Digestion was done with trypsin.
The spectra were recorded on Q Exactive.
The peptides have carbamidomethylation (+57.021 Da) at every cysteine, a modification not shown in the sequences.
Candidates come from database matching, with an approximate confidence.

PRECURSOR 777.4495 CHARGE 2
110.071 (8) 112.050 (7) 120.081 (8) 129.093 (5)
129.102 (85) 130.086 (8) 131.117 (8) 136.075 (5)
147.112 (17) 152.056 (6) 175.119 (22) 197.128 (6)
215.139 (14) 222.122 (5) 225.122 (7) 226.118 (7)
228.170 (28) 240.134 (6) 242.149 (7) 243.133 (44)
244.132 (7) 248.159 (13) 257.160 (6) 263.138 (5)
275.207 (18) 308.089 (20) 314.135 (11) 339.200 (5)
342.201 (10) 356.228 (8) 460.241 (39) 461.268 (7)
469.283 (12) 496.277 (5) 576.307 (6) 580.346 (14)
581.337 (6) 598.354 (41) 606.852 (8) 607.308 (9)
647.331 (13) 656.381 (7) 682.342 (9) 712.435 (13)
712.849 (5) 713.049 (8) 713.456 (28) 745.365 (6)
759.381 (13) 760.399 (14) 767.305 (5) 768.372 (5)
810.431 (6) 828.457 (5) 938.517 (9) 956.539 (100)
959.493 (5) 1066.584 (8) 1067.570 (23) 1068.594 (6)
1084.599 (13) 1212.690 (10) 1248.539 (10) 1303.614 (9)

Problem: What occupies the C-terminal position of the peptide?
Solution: Lysine, symbol K.

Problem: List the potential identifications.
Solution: LEVKQPVIADADKK
Estimated confidence: confident
Not ruled out: none close

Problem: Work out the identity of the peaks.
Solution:
129.102: y1-H2O
130.086: y1-NH3
147.112: y1
197.128: internal PV
215.139: a2
225.122: b2-H2O
226.118: internal QP
228.170: internal VK
243.133: b2
257.160: internal KQ
275.207: y2
342.201: b3
356.228: internal VKQ
461.268: y4
496.277: internal PVIAD
580.346: b5-H2O
598.354: b5
606.852: y11++
647.331: y6
656.381: y12++
956.539: y9
1066.584: y10-H2O
1067.570: y10-NH3
1084.599: y10
1212.690: y11

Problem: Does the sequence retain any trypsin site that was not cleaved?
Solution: 2 missed: after K4 and K13.

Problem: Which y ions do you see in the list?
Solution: y1, y2, y4, y6, y9, y10, y11 and y12.

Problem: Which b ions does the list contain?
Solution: b2, b3 and b5.

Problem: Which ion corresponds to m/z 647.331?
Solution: m/z 647.331: y6, the last 6 residues (ADADKK), charge 1+.